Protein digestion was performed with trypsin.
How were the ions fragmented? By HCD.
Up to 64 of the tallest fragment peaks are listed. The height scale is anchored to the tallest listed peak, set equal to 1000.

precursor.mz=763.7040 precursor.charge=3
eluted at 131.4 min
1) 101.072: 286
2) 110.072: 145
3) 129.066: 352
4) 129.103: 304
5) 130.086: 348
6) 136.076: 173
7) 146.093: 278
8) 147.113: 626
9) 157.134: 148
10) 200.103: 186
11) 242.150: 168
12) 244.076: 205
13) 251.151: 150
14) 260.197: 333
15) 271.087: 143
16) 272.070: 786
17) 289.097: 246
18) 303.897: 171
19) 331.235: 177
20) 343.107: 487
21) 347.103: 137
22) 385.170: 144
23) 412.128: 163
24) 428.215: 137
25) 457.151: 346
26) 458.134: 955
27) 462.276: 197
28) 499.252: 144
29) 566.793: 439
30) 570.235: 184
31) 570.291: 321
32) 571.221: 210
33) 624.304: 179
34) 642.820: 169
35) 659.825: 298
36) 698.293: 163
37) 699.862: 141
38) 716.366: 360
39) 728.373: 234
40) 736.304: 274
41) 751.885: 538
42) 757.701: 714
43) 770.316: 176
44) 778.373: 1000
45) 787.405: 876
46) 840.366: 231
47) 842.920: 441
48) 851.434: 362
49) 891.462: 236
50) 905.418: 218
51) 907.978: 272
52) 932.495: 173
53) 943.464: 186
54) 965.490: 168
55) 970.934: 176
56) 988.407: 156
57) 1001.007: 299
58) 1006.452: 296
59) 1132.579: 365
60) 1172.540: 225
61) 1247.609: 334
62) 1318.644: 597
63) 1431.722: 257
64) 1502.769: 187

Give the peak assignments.
101.07 a1
129.10 y1-H2O
130.09 y1-NH3
147.11 y1
200.10 internal-QA
242.15 internal-LQ
260.20 y2
271.09 b2-H2O
272.07 b2-NH3
289.10 b2
331.24 y3
343.11 b3-NH3
347.10 internal-C[+57.0215]AN[+0.9840]
428.22 internal-AN[+0.9840]LQ
457.15 b4-H2O
458.13 b4-NH3
462.28 y4
566.79 y10++
570.24 b5-H2O
571.22 b5-NH3
624.30 y11++
659.83 y12++
698.29 b6-H2O
716.37 y13++
751.89 y14++
757.70 p-H2O+++
770.32 b7-NH3
787.41 y15++
840.37 b8-H2O
842.92 y16-NH3++
851.43 y16++
905.42 b17-H2O++
907.98 y17++
932.50 y8
965.49 y18++
970.93 b18-H2O++
1001.01 y19++
1006.45 b19-H2O++
1132.58 y10
1247.61 y11
1318.64 y12
1431.72 y13
1502.77 y14

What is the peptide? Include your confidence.
QC[+57.0215]AN[+0.9840]LQAAIADAEQRGEMALK, 99%